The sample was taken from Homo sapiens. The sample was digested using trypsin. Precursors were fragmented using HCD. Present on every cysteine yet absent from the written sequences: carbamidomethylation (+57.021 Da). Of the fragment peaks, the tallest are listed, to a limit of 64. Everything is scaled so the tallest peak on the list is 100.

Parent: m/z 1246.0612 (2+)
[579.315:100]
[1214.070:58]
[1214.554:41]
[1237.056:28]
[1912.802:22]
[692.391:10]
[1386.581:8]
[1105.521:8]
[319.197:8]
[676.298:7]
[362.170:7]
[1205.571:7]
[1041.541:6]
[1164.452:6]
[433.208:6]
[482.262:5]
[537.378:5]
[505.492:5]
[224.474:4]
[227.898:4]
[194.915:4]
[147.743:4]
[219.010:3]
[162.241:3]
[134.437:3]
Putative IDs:
1. MSLQTDEDEHSIEM(ox)HLPYTAK, probability 0.90
Modifications: oxidation on M14; Precursor error: +1.4 ppm; Backbone bonds with an ion: 6 of 20; Protein's organism: Homo sapiens; Observed mass: 2490.108 Da
Interpreted peaks:
  319.20 y3
  482.26 y4
  579.32 y5
  692.39 y6
  1105.52 y9
  676.30 b6
  1386.58 b12
  1912.80 b16
  1041.54 y9-CH4SO
  1237.06 prec-H2O²⁺
  362.17 internal PYT
  433.21 internal PYTA